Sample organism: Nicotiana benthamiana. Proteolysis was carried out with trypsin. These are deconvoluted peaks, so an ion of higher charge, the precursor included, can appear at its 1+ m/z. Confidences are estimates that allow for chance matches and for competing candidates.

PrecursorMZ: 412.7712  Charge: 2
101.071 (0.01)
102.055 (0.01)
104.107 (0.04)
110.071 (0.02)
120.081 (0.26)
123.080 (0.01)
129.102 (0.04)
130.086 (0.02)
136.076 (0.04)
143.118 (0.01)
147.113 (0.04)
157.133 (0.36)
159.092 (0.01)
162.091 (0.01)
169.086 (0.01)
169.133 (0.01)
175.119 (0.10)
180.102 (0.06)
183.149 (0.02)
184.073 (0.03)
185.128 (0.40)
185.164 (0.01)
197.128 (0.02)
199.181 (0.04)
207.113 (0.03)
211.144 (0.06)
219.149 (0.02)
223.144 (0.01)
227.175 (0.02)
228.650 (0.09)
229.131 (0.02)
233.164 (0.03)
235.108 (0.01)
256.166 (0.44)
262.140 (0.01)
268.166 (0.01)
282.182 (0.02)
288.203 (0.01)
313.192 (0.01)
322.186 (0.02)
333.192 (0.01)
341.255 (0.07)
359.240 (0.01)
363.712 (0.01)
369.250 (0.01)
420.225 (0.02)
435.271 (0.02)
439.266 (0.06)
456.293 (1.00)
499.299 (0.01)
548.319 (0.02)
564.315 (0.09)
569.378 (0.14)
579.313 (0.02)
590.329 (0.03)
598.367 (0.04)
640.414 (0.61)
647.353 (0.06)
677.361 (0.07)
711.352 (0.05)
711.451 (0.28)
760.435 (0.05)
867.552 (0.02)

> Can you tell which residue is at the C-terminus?
Arginine (R)

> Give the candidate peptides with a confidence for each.
LAAIPIAR, 99%

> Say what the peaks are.
y4 = 456.293, y6 = 640.414, b3 = 256.166, b2 = 185.128, a2 = 157.133, y7 = 711.451, y5 = 569.378, y1 = 175.119, y4(2+) = 228.650, a4 = 341.255, y4-NH3 = 439.266, int. IP = 211.144, int. IP-CO = 183.149, int. AIP = 282.182, y2-NH3 = 229.131, y3 = 359.240, b4 = 369.250

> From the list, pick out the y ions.
y1, y3, y4, y5, y6 and y7.

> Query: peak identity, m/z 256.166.
m/z 256.166, ion b3, the first 3 residues (LAA), charge 1+.